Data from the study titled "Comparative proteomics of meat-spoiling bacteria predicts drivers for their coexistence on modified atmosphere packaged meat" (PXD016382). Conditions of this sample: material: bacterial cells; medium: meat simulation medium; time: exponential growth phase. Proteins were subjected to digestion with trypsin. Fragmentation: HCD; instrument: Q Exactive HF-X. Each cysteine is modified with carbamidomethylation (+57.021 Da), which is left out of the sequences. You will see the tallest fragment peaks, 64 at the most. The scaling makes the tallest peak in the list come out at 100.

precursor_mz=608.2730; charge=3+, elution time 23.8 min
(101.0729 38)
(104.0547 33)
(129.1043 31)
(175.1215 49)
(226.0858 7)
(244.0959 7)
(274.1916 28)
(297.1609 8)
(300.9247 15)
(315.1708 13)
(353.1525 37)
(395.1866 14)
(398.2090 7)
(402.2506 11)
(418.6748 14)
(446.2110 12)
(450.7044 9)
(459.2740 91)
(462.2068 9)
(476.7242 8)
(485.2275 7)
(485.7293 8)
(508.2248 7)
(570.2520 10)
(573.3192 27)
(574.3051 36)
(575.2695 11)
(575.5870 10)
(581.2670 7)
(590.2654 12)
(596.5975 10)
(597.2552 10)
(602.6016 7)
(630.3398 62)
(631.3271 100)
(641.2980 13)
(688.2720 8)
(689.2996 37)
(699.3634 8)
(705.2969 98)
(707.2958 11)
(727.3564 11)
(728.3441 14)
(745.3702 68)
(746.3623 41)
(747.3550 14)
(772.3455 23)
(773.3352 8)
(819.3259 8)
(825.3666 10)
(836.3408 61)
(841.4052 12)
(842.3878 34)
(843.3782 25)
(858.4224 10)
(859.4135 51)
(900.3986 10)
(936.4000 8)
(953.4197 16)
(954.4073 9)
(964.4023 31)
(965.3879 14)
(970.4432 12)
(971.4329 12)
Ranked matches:
1) KGEM[Oxidation]QDMQNNGN[Deamidated]GQVR - toss-up
2) KGEM[Oxidation]QDMQNN[Deamidated]GNGQVR - toss-up
These differ only in where the modification sits.
Precursor neutral mass: 1821.797 Da
Identified fragments, taking the likeliest candidate:
- 101.0729: immonium Q
- 104.0547: immonium M
- 175.1215: y1
- 244.0959: int(QD)
- 274.1916: y2
- 297.1609: b3-H2O
- 315.1708: b3
- 353.1525: b6^2
- 398.2090: b4-CH4SO
- 402.2506: y3
- 418.6748: b7^2
- 459.2740: y4
- 462.2068: b4
- 485.7293: y9-NH3^2
- 574.3051: y5
- 590.2654: b5
- 602.6016: precursor-NH3^3
- 631.3271: y6
- 641.2980: b6-CH4SO
- 688.2720: b6-NH3
- 705.2969: b6
- 728.3441: y7-NH3
- 745.3702: y7
- 772.3455: b7-CH4SO
- 836.3408: b7
- 842.3878: y8-NH3
- 859.4135: y8
- 900.3986: b8-CH4SO
- 936.4000: a8
- 964.4023: b8
- 970.4432: y9-NH3